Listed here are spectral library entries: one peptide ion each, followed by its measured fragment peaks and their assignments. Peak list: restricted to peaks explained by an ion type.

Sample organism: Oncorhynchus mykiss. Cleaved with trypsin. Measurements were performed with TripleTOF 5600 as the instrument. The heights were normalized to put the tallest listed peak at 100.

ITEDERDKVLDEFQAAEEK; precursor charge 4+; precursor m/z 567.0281
201.088 (8%) <internal AE>
203.102 (10%) <y3²⁺>
215.141 (15%) <b2>
245.078 (16%) <internal ED>
258.146 (46%) <y2-H2O>
276.153 (43%) <y2>
387.189 (18%) <y3-H2O>
405.196 (9%) <y3>
476.234 (59%) <y4>
529.261 (18%) <y5-H2O>
547.270 (100%) <y5>
658.306 (46%) <y6-NH3>
675.329 (43%) <y6>
718.005 (15%) <y18³⁺>
787.371 (18%) <b13-NH3²⁺>
822.393 (12%) <y7>
951.450 (10%) <y8>
1049.440 (8%) <y9-NH3>
1086.557 (12%) <b9>
Conf.: 99%

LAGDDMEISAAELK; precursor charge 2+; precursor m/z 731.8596
242.154 (10%) <b3>
357.176 (23%) <b4>
460.275 (23%) <y4>
531.310 (33%) <y5>
618.351 (100%) <y6>
842.477 (10%) <y8-H2O>
860.472 (59%) <y8>
991.514 (27%) <y9>
1106.528 (23%) <y10>
1221.584 (13%) <y11>
1278.598 (64%) <y12>
1349.613 (49%) <y13>
Conf.: 99%